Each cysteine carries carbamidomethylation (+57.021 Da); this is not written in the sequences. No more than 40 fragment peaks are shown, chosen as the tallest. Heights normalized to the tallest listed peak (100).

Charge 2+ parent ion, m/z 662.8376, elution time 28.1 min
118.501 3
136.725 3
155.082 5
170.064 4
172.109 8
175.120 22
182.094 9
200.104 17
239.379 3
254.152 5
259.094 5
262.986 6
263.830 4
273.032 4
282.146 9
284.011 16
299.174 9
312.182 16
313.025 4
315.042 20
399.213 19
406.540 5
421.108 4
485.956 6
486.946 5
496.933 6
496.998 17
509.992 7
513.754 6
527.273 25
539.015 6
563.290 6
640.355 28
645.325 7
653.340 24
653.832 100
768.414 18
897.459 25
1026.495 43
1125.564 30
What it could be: {"QAVEQ[+0.9840]QIQSHR": "near certain"}
Formula: C54H89N19O20; Matched intensity: 71%; Cleavages seen: 9 of 10; Measured neutral mass: 1323.661 Da; Order not shown by the fragments: Q1-A2
Explained peaks: 653.832 [precursor-H2O^2+]; 1026.495 [y8]; 1125.564 [y9]; 640.355 [y5]; 897.459 [y7]; 527.273 [y4]; 175.120 [y1]; 399.213 [y3]; 768.414 [y6]; 200.104 [b2]; 312.182 [y2]; 299.174 [b3]; 182.094 [b2-H2O]; 282.146 [b3-NH3]; 172.109 [a2]; 563.290 [y9^2+]; 513.754 [y8^2+]; 259.094 [EQ[+0.9840] internal]

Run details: Species of origin: Homo sapiens. Digest: trypsin. Frag. method: HCD.